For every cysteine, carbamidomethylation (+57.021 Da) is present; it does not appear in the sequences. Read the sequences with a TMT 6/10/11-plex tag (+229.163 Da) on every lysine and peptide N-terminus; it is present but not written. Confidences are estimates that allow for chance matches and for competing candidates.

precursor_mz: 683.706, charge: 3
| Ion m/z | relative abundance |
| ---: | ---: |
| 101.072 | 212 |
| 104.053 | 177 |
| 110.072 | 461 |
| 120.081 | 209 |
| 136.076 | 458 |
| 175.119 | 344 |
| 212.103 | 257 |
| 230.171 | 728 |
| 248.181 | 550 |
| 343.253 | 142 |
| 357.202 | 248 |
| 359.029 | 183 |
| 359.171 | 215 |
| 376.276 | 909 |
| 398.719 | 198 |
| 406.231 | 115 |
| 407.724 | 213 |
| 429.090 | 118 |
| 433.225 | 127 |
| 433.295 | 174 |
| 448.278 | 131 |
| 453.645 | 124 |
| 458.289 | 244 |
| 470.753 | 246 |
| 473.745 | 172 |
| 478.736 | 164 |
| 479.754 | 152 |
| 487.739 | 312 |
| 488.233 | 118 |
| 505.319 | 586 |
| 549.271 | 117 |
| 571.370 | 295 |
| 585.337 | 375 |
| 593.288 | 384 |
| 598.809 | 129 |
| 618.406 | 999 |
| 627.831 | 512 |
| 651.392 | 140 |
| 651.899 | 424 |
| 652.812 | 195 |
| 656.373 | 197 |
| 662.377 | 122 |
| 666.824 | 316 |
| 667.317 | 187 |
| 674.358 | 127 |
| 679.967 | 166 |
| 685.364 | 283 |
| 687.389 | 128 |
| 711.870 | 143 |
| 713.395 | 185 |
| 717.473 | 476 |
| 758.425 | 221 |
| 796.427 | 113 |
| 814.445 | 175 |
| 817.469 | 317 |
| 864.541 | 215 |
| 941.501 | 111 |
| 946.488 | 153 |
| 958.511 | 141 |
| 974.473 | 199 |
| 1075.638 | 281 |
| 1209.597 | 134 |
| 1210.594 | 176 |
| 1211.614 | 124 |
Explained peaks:
376.276	y1 +K
505.319	y2 +E
618.406	y3 +I
717.473	y4 +V
864.541	y5 +F
1075.638	y7 +PN
448.278	b2 +AF
585.337	b3 +H
713.395	b4 +Q
357.202	b4++
814.445	b5 +T
407.724	b5++
974.473	b6 +C
487.739	b6++
593.288	b8++ +PN
666.824	b9++ +F
796.427	b5-H2O
398.719	b5-H2O++
478.736	b6-H2O++
212.103	internal PN
359.171	internal PNF
101.072	imm. Q
110.072	imm. H
120.081	imm. F
230.171	tag ion
Peptide: AFHQTCPNFVIEK, 0.99
PTMs: only the fixed ones; Monoisotopic mass: 2048.0919 Da; Matched intensity: 52%; Backbone bonds with an ion: 10 of 12; Measured neutral mass: 2048.096 Da

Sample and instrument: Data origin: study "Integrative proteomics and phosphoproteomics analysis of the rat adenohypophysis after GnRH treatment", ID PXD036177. The origin of the sample is Rattus norvegicus. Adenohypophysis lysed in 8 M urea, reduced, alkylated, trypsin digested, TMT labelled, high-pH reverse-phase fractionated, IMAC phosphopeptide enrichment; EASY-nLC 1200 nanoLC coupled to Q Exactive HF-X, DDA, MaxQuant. Recorded for this sample: material: adenohypophysis; multiplexed conditions: negative control and GnRH (gonadorelin) treated. The proteins had been digested by trypsin. Precursors were fragmented using HCD.